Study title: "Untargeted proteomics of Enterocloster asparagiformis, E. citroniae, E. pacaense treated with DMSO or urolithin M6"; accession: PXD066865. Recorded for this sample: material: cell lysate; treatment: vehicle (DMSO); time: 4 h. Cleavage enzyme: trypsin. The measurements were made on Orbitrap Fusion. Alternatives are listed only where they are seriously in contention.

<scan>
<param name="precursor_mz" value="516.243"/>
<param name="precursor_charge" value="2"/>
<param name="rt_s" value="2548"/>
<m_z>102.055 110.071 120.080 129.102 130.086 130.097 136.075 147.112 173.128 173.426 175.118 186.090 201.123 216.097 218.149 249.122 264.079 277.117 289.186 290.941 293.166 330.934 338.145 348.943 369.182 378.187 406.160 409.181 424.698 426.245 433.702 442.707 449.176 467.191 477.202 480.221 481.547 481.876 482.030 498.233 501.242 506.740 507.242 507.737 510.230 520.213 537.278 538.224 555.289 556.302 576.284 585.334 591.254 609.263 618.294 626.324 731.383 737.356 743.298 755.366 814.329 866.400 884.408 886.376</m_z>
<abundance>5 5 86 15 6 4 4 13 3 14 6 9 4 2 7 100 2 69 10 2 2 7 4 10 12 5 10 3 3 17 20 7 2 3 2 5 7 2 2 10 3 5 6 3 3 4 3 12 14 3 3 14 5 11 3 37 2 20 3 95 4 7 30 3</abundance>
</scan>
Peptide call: FEEAEHAAK, probability 99%
Modifications: none | Chemical formula: C45H66N12O16 | Calculated monoisotopic mass: 1030.4720 Da | Explained intensity: 78% | Cleavages seen: 8 of 8 | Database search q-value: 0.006 | Neutral mass: 1030.471 Da | Peptide ends: one end was not made by the enzyme
Peak identities: {"y1": 147.112, "y2": 218.149, "y3": 289.186, "y4": 426.245, "y5": 555.289, "y6": 626.324, "y7": 755.366, "y7^2+": 378.187, "y8": 884.408, "y8^2+": 442.707, "b2": 277.117, "b3": 406.160, "b4": 477.202, "b6": 743.298, "b7": 814.329, "y1-H2O": 129.102, "y1-NH3": 130.086, "y2-NH3": 201.123, "y5-H2O": 537.278, "y7-H2O": 737.356, "y7-H2O^2+": 369.182, "y8-H2O": 866.400, "y8-H2O^2+": 433.702, "a2": 249.122, "p-H2O^2+": 507.242, "internal AEH": 338.145, "internal AEHA": 409.181, "imm. E": 102.055, "imm. H": 110.071, "imm. F": 120.080}